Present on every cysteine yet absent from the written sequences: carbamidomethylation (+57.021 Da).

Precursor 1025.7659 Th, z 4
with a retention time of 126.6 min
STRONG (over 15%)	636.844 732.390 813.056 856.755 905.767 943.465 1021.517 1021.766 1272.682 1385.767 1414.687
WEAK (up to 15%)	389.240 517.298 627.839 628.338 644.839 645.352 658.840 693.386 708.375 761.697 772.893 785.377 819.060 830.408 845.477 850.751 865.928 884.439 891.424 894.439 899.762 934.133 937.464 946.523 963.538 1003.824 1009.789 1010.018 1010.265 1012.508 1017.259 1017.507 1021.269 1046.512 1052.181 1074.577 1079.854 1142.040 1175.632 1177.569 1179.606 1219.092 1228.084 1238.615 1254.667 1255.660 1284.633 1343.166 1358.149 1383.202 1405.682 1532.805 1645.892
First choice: EGRVISHAISEHVEDAGVHSGDATLM[Oxidation]LPTQTISQGAIEK (prob. 99%)
Modified residues: oxidation on M26
Molecular formula: C173H283N51O62S
Mass error: +1.6 ppm
Bond coverage: 24 of 38
Precursor neutral mass: 4099.034 Da
Stretches of unproven order: E1-I9, V18-H19, S20-D22, G35-A36, I37-K39
Peaks accounted for: 389.240 (y3), 517.298 (y5), 645.352 (y6), 732.390 (y7), 845.477 (y8), 946.523 (y9), 1074.577 (y10), 1175.632 (y11), 1272.682 (y12), 636.844 (y12++), 1385.767 (y13), 693.386 (y13++), 1532.805 (y14), 1645.892 (y15), 1343.166 (y26++), 1017.507 (y29+++), 1046.512 (y30+++), 963.538 (b9), 1179.606 (b11), 658.840 (b12++), 708.375 (b13++), 772.893 (b14++), 830.408 (b15++), 865.928 (b16++), 894.439 (b17++), 1012.508 (b19++), 1142.040 (b22++), 761.697 (b22+++), 1177.569 (b23++), 785.377 (b23+++), 1228.084 (b24++), 819.060 (b24+++), 1284.633 (b25++), 856.755 (b25+++), 1358.149 (b26++), 905.767 (b26+++), 1414.687 (b27++), 943.465 (b27+++), 1052.181 (b30+++), 628.338 (y6-NH3), 1254.667 (y12-H2O), 1255.660 (y12-NH3), 627.839 (y12-H2O++), 1219.092 (b24-H2O++), 1405.682 (b27-H2O++), 1021.269 (parent-H2O++++), 1021.517 (parent-NH3++++), 1021.766 (parent-NH3++++ isotope)

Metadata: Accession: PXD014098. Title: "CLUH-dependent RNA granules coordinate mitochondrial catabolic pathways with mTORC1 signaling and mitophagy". In terms of species, the sample is from Mus musculus. The sample: material: primary hepatocytes; genotype: liver-specific Cluh knockout. The protease here was trypsin. Spectra were recorded on Q Exactive using HCD fragmentation.